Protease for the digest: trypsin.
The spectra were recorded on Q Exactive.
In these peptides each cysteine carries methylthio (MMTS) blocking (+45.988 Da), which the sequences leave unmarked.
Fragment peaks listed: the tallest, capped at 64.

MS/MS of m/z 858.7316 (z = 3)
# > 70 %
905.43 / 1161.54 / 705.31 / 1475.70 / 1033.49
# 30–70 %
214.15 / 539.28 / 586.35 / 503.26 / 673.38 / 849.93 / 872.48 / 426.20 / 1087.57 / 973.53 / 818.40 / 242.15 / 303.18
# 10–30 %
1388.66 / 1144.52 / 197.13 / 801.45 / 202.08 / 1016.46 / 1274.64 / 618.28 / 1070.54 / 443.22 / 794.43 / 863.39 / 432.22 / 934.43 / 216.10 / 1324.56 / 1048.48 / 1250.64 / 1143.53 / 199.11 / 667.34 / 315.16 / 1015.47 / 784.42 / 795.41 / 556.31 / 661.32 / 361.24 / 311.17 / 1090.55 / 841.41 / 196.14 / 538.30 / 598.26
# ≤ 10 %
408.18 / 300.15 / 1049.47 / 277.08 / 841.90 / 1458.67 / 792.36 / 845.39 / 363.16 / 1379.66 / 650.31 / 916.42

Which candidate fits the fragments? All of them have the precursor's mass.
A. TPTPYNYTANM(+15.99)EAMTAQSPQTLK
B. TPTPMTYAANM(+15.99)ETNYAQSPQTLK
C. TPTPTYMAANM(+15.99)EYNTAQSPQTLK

Answer C: TPTPTYMAANM(+15.99)EYNTAQSPQTLK. b and y ions that find a matching peak: 8 for A, 14 for B and 17 for C.

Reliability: 99%
Explained peaks:
mz,ion
199.11,b2
300.15,b3
361.24,y3
586.35,y5
661.32,b6
673.38,y6
784.42,y7-NH3
792.36,b7
801.45,y7
845.39,b8-H2O
863.39,b8
872.48,y8
916.42,b9-H2O
934.43,b9
973.53,y9
1048.48,b10
1070.54,y10-NH3
1087.57,y10
1250.64,y11
1324.56,b12
1379.66,y12
Probable second peptide in the scan: QISNLQQSISDAEQR, 2+, precursor 858.93. Ions: b2 242.15, y2 303.18, y3 432.22, b4 443.22, y4 503.26, b5 556.31, y5 618.28, y6 705.31, y7 818.40, y8 905.43, y9 1033.49, y10 1161.54, y12 1388.66, y13 1475.70